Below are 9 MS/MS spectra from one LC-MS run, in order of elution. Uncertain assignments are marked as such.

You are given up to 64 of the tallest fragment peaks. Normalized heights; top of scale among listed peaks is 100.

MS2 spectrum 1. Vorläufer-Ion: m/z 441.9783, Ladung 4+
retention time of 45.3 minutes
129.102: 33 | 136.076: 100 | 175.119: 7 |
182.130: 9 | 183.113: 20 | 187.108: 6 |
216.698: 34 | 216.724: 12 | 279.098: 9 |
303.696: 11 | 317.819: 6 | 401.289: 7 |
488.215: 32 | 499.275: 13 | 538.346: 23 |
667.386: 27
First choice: QVYDVYDSKEHLLR
Posterior probability: 90%
Modified residues: none; Protein match: Exodeoxyribonuclease 7 large subunit (xseA, Q8DVB5); Position in protein: 329-342; Organism: Streptococcus mutans
Peaks accounted for:
y1 +R	175.119
y3 +LL	401.289
y4 +H	538.346
y5 +E	667.386
y8²⁺ +DSK	499.275
b4-H2O	488.215
int. YD	279.098
Y immonium	136.076

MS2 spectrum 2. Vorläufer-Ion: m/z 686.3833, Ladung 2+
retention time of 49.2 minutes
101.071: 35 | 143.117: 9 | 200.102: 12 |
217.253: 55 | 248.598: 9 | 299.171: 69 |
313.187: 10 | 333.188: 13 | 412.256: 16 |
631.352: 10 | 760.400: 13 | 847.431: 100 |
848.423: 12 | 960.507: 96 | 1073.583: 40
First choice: VAQLISEQGISAR
Posterior probability: 99%
Modified residues: none; Protein match: SDR family oxidoreductase (IGS65_004125, A0AAX1K660); Position in protein: 15-27; Organism: Streptococcus mutans
Peaks accounted for:
y3 +SAR	333.188
y6 +QGI	631.352
y7 +E	760.400
y8 +S	847.431
y9 +I	960.507
y10 +L	1073.583
b3 +VAQ	299.171
b4 +L	412.256
a2	143.117
int. AQ	200.102
int. AQL	313.187
Q immonium	101.071

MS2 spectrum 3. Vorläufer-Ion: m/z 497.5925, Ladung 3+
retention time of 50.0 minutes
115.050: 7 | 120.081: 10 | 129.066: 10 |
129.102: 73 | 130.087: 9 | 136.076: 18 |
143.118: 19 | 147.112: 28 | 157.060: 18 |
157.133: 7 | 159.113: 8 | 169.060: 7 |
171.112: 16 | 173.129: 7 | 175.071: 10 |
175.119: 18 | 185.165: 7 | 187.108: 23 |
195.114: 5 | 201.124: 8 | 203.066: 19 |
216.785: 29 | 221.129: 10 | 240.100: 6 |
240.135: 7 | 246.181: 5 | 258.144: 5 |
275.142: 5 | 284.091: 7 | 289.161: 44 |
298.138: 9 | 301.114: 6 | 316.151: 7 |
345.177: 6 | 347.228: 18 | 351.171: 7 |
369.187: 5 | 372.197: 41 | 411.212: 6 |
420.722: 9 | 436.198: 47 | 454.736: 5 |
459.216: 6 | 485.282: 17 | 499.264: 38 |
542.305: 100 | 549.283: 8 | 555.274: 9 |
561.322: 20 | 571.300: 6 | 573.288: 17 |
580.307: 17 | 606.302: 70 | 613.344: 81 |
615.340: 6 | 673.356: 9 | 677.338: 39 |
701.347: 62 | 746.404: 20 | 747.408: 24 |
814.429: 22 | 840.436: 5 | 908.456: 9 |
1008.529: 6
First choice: SDLKEQLAGLM(ox)GGR
Posterior probability: 99%
Modified residues: oxidation on M11; Protein match: ATP-dependent zinc metalloprotease FtsH (ftsH, A0AAX1K1F0); Position in protein: 494-507; Organism: Streptococcus mutans
Peaks accounted for:
y1 +R	175.119
y3 +GG	289.161
y4 +M(ox)	436.198
y5 +L	549.283
y5²⁺	275.142
y6 +G	606.302
y7 +A	677.338
b2 +SD	203.066
b3 +L	316.151
b5 +KE	573.288
b6 +Q	701.347
b6²⁺	351.171
b7 +L	814.429
y4-CH4SO	372.197
y5-CH4SO	485.282
y6-CH4SO	542.305
y7-CH4SO	613.344
b3-H2O	298.138
b5-H2O	555.274
a2	175.071
a6	673.356
Looks chimeric with: RVENPKDVLSVGQDVTVK, 4+, precursor 496.53. Ions: y1 147.112, y2 246.181, y3 347.228, b4 499.264, y5 561.322, y7 746.404

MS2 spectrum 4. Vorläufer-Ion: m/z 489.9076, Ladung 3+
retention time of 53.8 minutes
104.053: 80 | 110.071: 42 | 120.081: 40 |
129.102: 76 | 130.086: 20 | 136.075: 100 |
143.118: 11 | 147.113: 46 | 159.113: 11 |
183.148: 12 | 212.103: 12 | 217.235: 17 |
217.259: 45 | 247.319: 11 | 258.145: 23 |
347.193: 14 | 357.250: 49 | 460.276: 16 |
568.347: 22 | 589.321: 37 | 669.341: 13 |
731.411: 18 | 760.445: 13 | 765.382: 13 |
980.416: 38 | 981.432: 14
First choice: MGTFHYYPNPLK
Posterior probability: 90%
Modified residues: none; Protein match: Aminoacyltransferase FemA (IGS65_004445, A0AAX1K4X7); Position in protein: 386-397; Organism: Streptococcus mutans
Peaks accounted for:
y1 +K	147.113
y3 +PL	357.250
y5 +PN	568.347
y6 +Y	731.411
y1-H2O	129.102
y1-NH3	130.086
int. PN	212.103
M immonium	104.053
H immonium	110.071
F immonium	120.081
Y immonium	136.075

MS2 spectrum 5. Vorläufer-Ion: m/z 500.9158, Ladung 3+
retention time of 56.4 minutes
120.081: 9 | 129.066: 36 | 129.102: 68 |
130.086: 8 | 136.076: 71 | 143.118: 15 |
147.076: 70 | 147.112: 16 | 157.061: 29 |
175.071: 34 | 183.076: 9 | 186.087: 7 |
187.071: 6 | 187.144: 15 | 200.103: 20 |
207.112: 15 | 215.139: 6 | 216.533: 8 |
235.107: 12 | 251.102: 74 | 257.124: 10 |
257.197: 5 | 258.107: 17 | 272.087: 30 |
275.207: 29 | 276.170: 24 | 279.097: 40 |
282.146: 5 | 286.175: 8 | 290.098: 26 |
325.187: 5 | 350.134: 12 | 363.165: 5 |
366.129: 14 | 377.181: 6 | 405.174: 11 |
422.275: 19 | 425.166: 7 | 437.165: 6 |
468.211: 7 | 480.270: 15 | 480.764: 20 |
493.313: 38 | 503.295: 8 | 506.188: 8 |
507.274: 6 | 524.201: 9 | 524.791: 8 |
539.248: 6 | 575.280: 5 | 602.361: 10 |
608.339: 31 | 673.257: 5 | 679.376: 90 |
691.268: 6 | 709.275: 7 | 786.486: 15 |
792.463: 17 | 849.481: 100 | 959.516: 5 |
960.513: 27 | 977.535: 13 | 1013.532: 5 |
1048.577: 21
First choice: SSDYAQGIADAFKK
Posterior probability: 99%
Modified residues: none; Protein match: ABC transporter substrate-binding protein (IGS65_000420, A0AAX1K2I9); Position in protein: 189-202; Organism: Streptococcus mutans
Peaks accounted for:
y1 +K	147.112
y2 +K	275.207
y3 +F	422.275
y4 +A	493.313
y5 +D	608.339
y6 +A	679.376
y7 +I	792.463
y8 +G	849.481
y9 +Q	977.535
y10 +A	1048.577
y10²⁺	524.791
b2 +SS	175.071
b3 +D	290.098
b5 +YA	524.201
b7 +QG	709.275
y1-H2O	129.102
y1-NH3	130.086
y2-H2O	257.197
y9-NH3	960.513
y9-H2O²⁺	480.270
y9-NH3²⁺	480.764
b2-H2O	157.061
b3-H2O	272.087
b5-H2O	506.188
b7-H2O	691.268
a2	147.076
int. QG	186.087
int. AD	187.071
int. AQ	200.103
int. YA-CO	207.112
int. YA	235.107
int. DY-CO	251.102
int. AQG	257.124
int. ADA	258.107
int. FK	276.170
int. DY	279.097
int. DYA	350.134
int. YAQ	363.165
int. SDY	366.129
int. ADAF	405.174
int. SDYA	437.165
F immonium	120.081
Y immonium	136.076

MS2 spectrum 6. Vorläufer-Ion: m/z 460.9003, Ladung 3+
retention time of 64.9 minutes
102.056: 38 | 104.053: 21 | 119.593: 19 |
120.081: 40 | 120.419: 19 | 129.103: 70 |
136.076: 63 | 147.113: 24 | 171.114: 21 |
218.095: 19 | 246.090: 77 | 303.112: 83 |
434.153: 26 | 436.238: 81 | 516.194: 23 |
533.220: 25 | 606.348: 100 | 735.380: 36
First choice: NMGMVIEGISTTK
Posterior probability: 99%
Modified residues: none; Protein match: Glycerol-3-phosphate dehydrogenase [NAD(P)+] (gpsA, Q93D83); Position in protein: 278-290; Organism: Streptococcus mutans
Peaks accounted for:
y1 +K	147.113
y4 +STT	436.238
y6 +GI	606.348
y7 +E	735.380
b2 +NM	246.090
b3 +G	303.112
b4 +M	434.153
b5 +V	533.220
y1-H2O	129.103
b5-NH3	516.194
a2	218.095
int. GI	171.114
E immonium	102.056
M immonium	104.053

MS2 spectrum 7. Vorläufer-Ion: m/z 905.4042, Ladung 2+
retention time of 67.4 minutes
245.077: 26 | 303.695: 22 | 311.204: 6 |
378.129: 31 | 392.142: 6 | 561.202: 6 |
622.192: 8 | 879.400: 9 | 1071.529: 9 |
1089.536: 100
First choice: DEFDDVPLSDTQETAK
Posterior probability: 90%
Modified residues: none; Protein match: Mid-cell-anchored protein Z (mapZ, A0AAX1JZV0); Position in protein: 142-157; Organism: Streptococcus mutans
Peaks accounted for:
y8	879.400
y10 +PL	1089.536
b2 +DE	245.077
b3 +F	392.142
b5 +DD	622.192
y10-H2O	1071.529
int. FDD	378.129

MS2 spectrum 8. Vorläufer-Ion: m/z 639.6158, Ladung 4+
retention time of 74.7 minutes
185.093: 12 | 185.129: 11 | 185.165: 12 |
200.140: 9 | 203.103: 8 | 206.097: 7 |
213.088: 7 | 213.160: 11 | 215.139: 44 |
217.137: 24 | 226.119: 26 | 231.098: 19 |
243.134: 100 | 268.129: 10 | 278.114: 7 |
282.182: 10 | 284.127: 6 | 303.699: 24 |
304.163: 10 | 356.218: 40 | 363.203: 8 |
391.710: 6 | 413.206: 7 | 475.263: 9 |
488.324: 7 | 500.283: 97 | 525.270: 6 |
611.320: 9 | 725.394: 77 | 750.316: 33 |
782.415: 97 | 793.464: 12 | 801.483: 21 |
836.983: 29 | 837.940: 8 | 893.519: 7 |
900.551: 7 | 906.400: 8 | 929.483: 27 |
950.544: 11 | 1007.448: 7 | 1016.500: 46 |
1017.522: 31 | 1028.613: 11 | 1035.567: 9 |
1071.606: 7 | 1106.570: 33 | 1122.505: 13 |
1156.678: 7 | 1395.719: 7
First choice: IATEAGINLSSLTQKQVEALNKVK
Posterior probability: 90%
Modified residues: none; Protein match: Levansucrase (ftf, P11701); Position in protein: 160-183; Organism: Streptococcus mutans
Peaks accounted for:
y4	488.324
y7 +EAL	801.483
y8 +V	900.551
y9 +Q	1028.613
y14²⁺	793.464
y15²⁺ +S	836.983
y16²⁺ +L	893.519
y17²⁺ +N	950.544
b2 +IA	185.129
b6-H2O	525.270

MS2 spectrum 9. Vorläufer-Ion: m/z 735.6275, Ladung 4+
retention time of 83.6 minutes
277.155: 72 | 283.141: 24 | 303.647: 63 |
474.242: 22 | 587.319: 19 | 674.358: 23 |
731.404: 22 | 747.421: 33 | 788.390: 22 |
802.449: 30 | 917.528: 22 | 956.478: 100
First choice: YLLPNESYTTQKGEFVIPANSLANNR
Posterior probability: 60%
Peaks accounted for:
y4	474.242
y5 +L	587.319
y6 +S	674.358
y7 +N	788.390
y9 +PA	956.478
b2 +YL	277.155
int. PAN	283.141

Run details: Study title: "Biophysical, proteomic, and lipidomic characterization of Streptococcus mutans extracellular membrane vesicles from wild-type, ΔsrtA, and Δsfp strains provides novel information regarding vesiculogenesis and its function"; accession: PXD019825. The analysed material came from Streptococcus mutans serotype C. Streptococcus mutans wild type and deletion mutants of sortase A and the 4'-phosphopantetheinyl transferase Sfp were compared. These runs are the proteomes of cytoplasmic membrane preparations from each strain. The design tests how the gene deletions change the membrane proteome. The sample: material: cytoplasmic membrane; medium: Terleckyj defined medium; genotype: sfp deletion. The peptides result from digestion with trypsin. Measurements were performed with Q Exactive HF as the instrument.